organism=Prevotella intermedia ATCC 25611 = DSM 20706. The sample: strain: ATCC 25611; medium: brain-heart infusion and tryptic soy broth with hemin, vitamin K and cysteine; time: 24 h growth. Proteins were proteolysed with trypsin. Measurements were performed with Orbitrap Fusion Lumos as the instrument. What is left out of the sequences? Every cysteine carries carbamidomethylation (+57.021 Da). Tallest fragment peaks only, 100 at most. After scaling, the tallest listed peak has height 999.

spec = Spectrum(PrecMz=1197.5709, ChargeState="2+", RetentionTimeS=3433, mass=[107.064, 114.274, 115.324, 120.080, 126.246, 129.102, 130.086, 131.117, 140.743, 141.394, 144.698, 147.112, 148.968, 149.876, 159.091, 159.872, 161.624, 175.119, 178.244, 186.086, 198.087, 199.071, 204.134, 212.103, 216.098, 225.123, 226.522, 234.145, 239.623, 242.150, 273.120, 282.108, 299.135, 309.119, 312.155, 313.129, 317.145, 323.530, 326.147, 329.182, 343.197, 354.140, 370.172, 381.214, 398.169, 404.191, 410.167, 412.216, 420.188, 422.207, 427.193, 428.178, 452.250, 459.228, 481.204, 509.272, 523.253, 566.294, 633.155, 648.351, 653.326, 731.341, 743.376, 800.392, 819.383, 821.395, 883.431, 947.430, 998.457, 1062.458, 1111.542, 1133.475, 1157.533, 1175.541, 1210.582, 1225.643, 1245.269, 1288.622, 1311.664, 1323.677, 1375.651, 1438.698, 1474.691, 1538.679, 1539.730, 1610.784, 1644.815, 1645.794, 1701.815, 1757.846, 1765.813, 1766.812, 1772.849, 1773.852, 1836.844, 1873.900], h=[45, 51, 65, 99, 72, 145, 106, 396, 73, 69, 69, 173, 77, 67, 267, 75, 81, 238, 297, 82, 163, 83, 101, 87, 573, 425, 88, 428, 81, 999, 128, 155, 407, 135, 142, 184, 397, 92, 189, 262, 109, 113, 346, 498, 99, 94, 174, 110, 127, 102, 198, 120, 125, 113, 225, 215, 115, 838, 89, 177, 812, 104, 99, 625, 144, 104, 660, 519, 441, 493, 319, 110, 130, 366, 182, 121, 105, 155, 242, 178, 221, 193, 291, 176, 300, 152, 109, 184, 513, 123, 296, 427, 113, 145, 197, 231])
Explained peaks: 120.080 -> immonium F | 129.102 -> y1-H2O | 130.086 -> y1-NH3 | 147.112 -> y1 | 186.086 -> AGG internal | 225.123 -> b2-NH3 | 234.145 -> y2 | 242.150 -> b2 | 273.120 -> SGGA internal | 299.135 -> SQT-H2O internal | 312.155 -> b3-NH3 | 317.145 -> SQT internal | 329.182 -> b3 | 381.214 -> y3 | 452.250 -> y4 | 509.272 -> y5 | 566.294 -> y6 | 653.326 -> y7 | 800.392 -> y8 | 883.431 -> y9-CH4SO | 947.430 -> y9 | 998.457 -> y10-CH4SO | 1062.458 -> y10 | 1111.542 -> y11-CH4SO | 1157.533 -> y11-H2O | 1175.541 -> y11 | 1288.622 -> y12 | 1311.664 -> y13-CH4SO | 1375.651 -> y13 | 1474.691 -> y14-CH4SO | 1538.679 -> y14 | 1701.815 -> y17-CH4SO | 1765.813 -> y17 | 1766.812 -> y17+i | 1772.849 -> y18-CH4SO | 1773.852 -> y18-CH4SO+i | 1836.844 -> y18 | 1873.900 -> y19-CH4SO
Top candidate: LQSQTAGGLM(diox)SLLDM(ox)FSGGAFSK
Certainty: good, 90%
PTMs: dioxidation on M10 and oxidation on M15
Precursor error: +1.2 ppm
Explained intensity: 60%
Cleavages seen: 18 of 22
From protein: Protein translocase subunit SecY (secY, A0A0H5B617)
Protein positions: 50-72
Species: Prevotella intermedia
Measured neutral mass: 2393.127 Da
Order taken from the database: L1-Q2, Q4-T5, G7-L9